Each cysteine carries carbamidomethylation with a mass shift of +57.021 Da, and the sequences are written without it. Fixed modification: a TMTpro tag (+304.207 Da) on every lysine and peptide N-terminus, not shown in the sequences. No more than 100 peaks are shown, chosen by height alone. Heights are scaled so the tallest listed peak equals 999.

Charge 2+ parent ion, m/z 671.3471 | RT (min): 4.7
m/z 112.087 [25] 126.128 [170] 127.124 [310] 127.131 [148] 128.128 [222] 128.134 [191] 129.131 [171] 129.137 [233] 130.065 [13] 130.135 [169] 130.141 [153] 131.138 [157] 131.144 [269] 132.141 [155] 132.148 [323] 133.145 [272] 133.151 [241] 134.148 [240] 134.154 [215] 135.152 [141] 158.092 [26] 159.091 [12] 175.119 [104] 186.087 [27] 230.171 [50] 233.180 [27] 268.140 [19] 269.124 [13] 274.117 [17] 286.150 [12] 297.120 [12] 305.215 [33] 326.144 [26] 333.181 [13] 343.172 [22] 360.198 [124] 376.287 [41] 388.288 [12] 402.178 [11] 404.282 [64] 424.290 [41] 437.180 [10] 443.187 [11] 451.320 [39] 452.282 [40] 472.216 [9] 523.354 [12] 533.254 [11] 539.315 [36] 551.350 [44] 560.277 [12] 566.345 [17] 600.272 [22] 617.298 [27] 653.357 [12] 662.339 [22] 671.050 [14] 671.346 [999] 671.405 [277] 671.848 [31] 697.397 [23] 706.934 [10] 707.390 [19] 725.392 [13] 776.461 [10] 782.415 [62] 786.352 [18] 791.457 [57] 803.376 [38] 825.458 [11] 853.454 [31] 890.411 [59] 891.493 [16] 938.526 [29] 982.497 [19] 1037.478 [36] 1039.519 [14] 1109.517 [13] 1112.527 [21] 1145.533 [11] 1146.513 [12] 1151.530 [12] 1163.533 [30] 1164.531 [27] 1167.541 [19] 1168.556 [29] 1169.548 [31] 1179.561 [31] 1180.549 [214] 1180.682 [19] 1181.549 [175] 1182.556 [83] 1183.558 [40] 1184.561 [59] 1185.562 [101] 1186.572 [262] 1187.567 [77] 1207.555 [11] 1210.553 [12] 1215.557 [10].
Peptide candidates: {"FSWGAEGQR": "very strong, 99%"}
Modifications: only the fixed ones; Elemental formula: C54[13C]7H89N15[15N]2O17; Monoisotopic mass: 1340.6798 Da; Error: -0.1 ppm; Matched intensity: 72%; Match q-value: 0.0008; Protein: Myelin basic protein (MBP, P02686); Observed mass: 1340.680 Da; Residues the ladder does not order: none
Peak annotations: y1 +R (175.119) | y3 +GQ (360.198) | y5 +AE (560.277) | y6 +G (617.298) | y7 +W (803.376) | y8 +S (890.411) | b1 +F (452.282) | b2 +S (539.315) | b3 +W (725.392) | b4 +G (782.415) | b5 +A (853.454) | b6 +E (982.497) | b7 +G (1039.519) | y1-NH3 (158.092) | y2-NH3 (286.150) | y3-NH3 (343.172) | y4-NH3 (472.216) | y6-NH3 (600.272) | y7-NH3 (786.352) | a1 (424.290) | a3 (697.397) | a5 (825.458) | precursor-H2O++ (662.339) | precursor++ (671.346) | internal SWGA (402.178) | imm R-NH3 (112.087) | imm W (159.091) | intact tag (305.215) | tag reporter (126.128) | tag reporter (127.124) | tag reporter (127.131) | tag reporter (128.128) | tag reporter (128.134) | tag reporter (129.131) | tag reporter (129.137) | tag reporter (130.135) | tag reporter (130.141) | tag reporter (131.138) | tag reporter (131.144) | tag reporter (132.141) | tag reporter (132.148) | tag reporter (133.145) | tag reporter (133.151) | tag reporter (134.148) | tag reporter (134.154) | tag reporter (135.152) | precursor++ M+1 (671.848)

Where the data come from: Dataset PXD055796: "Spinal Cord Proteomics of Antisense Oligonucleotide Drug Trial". The sample was sourced from Homo sapiens. Experimental condition: run type: fraction series; material: spinal cord tissue; extract: high-pH reversed-phase peptide fraction; fraction: 05. The proteins underwent trypsin digestion. Fragmentation was carried out by HCD, with Orbitrap Astral as the instrument.